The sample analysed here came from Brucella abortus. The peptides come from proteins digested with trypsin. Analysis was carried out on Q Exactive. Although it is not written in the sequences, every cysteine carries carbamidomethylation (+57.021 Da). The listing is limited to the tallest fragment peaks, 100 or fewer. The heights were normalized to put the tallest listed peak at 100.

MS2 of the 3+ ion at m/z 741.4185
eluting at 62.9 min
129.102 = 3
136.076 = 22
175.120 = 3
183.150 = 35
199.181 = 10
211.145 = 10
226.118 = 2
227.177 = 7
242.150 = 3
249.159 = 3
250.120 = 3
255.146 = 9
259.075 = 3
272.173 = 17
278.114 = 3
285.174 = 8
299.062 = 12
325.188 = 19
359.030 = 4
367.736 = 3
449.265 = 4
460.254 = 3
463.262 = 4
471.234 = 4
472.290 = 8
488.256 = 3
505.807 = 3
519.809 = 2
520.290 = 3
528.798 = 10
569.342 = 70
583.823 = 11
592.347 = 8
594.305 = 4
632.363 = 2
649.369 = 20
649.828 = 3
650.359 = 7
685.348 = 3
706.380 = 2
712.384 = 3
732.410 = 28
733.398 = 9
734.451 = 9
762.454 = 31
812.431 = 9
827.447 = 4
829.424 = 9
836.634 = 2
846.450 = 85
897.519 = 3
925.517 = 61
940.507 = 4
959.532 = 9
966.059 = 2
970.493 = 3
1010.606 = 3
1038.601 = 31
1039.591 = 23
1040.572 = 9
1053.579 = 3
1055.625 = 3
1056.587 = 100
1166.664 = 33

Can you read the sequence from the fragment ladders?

Since the precursor at m/z 741.4185 has charge 3+, its neutral mass is 2221.234 Da.

y ladder (C-terminus first), start = water + proton (19.018):
y1 175.120: +156.102 = R
y2 272.173: +97.053 = P
y4 472.290: +200.117 = a mass that would fit L/I + S, or T + V
y5 569.342: +97.052 = P
y6 732.410: +163.068 = Y
y7 846.450: +114.040 = N
y8 959.532: +113.082 = L/I
y9 1056.587: +97.055 = P
From: last y ion; to: whole peptide (MH+); difference: 1165.65 = a gap that this step does not resolve

Beginning at a proton (1.007), read the b ions from the N-terminus:
b2 227.177: +226.170 = a gap consistent with L/I + L/I
b ion 592.347: +365.170 = a gap that this step does not resolve
b ion 649.369: +57.022 = G
b ion 762.454: +113.085 = L/I
b ion 925.517: +163.063 = Y
b ion 1038.601: +113.084 = L/I
b ion 1166.664: +128.063 = Q

From these steps alone: <226.170><365.170>GLYLQPLNYP<200.117>PR. L = Leu or Ile.

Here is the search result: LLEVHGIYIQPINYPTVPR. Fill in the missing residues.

LL weighs 226.168, for the gap of 226.170.
EVH weighs 365.170, for the gap of 365.170.
TV weighs 200.116, for the gap of 200.117.
Total: 2221.226 Da calculated, 2221.234 Da from the precursor.

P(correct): 99%
Fragment ions: immonium Y at 136.076, y1 at 175.120, int PI-CO at 183.150, a2 at 199.181, int PI at 211.145, int QP at 226.118, b2 at 227.177, int IQ at 242.150, int NY-CO at 250.120, y2-NH3 at 255.146, y2 at 272.173, int NY at 278.114, y5++ at 285.174, b6++ at 325.188, b8++ at 463.262, int HGIY at 471.234, y4 at 472.290, int PINY at 488.256, b9++ at 519.809, y9++ at 528.798, y5 at 569.342, b5 at 592.347, b11++ at 632.363, b6 at 649.369, y6 at 732.410, b7 at 762.454, y7-NH3 at 829.424, y7 at 846.450, a8 at 897.519, b8 at 925.517, y8 at 959.532, a9 at 1010.606, b9 at 1038.601, y9 at 1056.587, b10 at 1166.664